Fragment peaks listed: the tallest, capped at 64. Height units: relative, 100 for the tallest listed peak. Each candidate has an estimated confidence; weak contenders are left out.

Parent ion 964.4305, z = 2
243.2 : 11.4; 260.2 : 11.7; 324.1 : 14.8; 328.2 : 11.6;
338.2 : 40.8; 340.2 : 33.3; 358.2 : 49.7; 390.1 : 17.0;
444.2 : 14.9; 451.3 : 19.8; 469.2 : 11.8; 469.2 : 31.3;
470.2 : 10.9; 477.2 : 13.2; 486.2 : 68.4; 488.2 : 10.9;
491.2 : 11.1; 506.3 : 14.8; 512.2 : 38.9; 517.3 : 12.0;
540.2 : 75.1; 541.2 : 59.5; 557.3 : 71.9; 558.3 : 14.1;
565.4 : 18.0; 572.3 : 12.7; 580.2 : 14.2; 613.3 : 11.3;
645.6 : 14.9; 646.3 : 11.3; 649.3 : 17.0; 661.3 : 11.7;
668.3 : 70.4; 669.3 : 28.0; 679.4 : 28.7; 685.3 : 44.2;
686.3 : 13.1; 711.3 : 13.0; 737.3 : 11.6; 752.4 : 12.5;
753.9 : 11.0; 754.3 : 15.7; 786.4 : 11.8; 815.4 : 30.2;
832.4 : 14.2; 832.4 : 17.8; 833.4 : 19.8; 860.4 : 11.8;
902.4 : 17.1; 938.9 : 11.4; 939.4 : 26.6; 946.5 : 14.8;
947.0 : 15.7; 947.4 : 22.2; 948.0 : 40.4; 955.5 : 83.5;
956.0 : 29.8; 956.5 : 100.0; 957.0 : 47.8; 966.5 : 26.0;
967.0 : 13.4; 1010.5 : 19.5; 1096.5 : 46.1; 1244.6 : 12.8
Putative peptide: QNDQAQFSDTNNNIYR
Match confidence: 99%
Close rivals: n/a
Modifications: none; Formula: C79H118N26O31; Calculated mass: 1926.8456 Da; Share of listed intensity explained: 50%; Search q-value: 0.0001; Order not fixed by the main ion series: Q1-N2, S8-N11, Y15-R16
Peaks accounted for:
955.5	p-H2O^2+
540.2	b5-NH3
557.3	b5
668.3	b6-NH3
486.2	b4
358.2	b3
1096.5	y9
685.3	b6
338.2	y2
340.2	b3-H2O
469.2	b4-NH3
815.4	b7-NH3
679.4	y5
669.3	b6-NH3 iso1
451.3	y3
565.4	y4
832.4	b7
902.4	b8-NH3
558.3	b5 iso1
686.3	b6 iso1
661.3	y5-H2O
243.2	b2
470.2	b4-NH3 iso1

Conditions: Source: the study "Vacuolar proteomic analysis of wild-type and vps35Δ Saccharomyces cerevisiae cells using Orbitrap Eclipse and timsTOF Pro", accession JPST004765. Sample source (organism): Saccharomyces cerevisiae. For digestion, trypsin was used. Fragment masses are of low resolution, good to about 0.5 m/z.